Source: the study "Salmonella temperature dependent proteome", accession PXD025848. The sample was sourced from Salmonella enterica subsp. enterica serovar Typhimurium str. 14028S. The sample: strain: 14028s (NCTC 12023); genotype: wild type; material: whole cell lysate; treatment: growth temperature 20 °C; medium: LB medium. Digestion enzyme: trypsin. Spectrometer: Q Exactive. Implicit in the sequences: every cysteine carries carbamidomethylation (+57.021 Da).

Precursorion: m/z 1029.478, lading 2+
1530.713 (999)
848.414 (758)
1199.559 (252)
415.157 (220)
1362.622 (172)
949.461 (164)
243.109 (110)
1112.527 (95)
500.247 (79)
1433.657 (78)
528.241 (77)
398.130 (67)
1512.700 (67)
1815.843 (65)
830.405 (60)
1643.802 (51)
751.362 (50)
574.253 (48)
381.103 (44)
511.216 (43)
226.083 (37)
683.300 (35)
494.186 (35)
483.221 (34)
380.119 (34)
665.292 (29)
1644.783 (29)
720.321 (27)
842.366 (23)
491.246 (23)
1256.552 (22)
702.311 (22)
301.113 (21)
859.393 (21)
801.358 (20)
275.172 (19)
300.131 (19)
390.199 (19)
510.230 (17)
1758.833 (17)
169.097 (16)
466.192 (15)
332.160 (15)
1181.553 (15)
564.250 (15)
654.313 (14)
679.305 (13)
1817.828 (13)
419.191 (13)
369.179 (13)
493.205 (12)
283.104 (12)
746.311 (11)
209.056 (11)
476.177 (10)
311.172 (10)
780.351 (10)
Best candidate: NQGDLPAYSYTPPYTDGAK (near certain, 99%)
Intensity explained: 90%
Cleavages seen: 15 of 18
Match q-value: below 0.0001
Neutral mass: 2056.941 Da
Order taken from the database: N1-Q2, G17-K19
Annotation: 275.172 = y3, 390.199 = y4, 491.246 = y5, 654.313 = y6, 751.362 = y7, 848.414 = y8, 949.461 = y9, 1112.527 = y10, 1199.559 = y11, 1362.622 = y12, 1433.657 = y13, 1530.713 = y14, 1643.802 = y15, 1758.833 = y16, 1815.843 = y17, 243.109 = b2, 300.131 = b3, 415.157 = b4, 528.241 = b5, 859.393 = b8, 830.405 = y8-H2O, 1181.553 = y11-H2O, 1512.700 = y14-H2O, 226.083 = b2-NH3, 283.104 = b3-NH3, 398.130 = b4-NH3, 510.230 = b5-H2O, 511.216 = b5-NH3, 679.305 = b7-NH3, 842.366 = b8-NH3, 500.247 = a5, 169.097 = PA internal, 301.113 = QGD internal, 332.160 = PAY internal, 419.191 = PAYS internal, 574.253 = PPYTD internal, 683.300 = PAYSYT internal